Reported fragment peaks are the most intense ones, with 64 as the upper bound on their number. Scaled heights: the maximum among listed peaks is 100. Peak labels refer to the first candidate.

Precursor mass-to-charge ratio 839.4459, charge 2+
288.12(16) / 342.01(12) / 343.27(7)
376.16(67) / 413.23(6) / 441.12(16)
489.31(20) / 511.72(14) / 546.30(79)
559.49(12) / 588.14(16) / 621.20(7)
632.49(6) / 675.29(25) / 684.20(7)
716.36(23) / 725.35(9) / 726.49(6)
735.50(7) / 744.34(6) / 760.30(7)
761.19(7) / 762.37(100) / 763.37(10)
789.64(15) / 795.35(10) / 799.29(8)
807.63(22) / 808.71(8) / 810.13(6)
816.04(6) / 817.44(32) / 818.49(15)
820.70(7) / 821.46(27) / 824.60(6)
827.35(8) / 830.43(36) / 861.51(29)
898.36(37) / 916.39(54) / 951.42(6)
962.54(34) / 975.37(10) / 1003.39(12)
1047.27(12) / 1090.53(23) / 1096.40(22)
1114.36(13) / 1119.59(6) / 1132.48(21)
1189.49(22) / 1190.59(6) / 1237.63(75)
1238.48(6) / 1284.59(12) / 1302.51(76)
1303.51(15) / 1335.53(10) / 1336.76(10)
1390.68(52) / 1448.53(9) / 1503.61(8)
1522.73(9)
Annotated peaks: 342.01 (b3) | 376.16 (y1) | 413.23 (a4) | 441.12 (b4) | 489.31 (y2) | 546.30 (y3) | 588.14 (b5) | 675.29 (y4) | 716.36 (b6) | 744.34 (y5-18) | 762.37 (y5) | 763.37 (y5 M+1) | 799.29 (b7-18) | 817.44 (b7) | 818.49 (b7 M+1) | 830.43 (parent-18(2+)) | 861.51 (y6) | 898.36 (b8-18) | 916.39 (b8) | 962.54 (y7) | 975.37 (a9) | 1003.39 (b9) | 1090.53 (y8) | 1114.36 (b10-18) | 1132.48 (b10) | 1189.49 (b11) | 1190.59 (b11 M+1) | 1237.63 (y9) | 1238.48 (y9 M+1) | 1284.59 (b12-18) | 1302.51 (b12) | 1303.51 (b12 M+1) | 1336.76 (y10)
Best hit: DPEVFQTVSEGLK(+229.16), confident, 99%
Theoretical neutral mass: 1676.8824 Da
Matched intensity: 72%
Backbone bonds with an ion: 10 of 12
Protein: EH domain-containing protein 3 (EHD3, Q9NZN3)
Residues: 14-26
Species: Homo sapiens
Order not shown by the fragments: D1-E3

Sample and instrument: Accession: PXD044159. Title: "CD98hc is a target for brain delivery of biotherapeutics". This one is from Homo sapiens. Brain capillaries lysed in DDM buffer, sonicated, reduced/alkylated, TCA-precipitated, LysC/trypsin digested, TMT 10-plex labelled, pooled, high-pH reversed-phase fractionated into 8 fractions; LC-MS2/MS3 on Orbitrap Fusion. Peptides were produced with trypsin as the protease. MS2 spectra: CID, acquired on Orbitrap Fusion. MS2 resolution: low (0.5 m/z tolerance).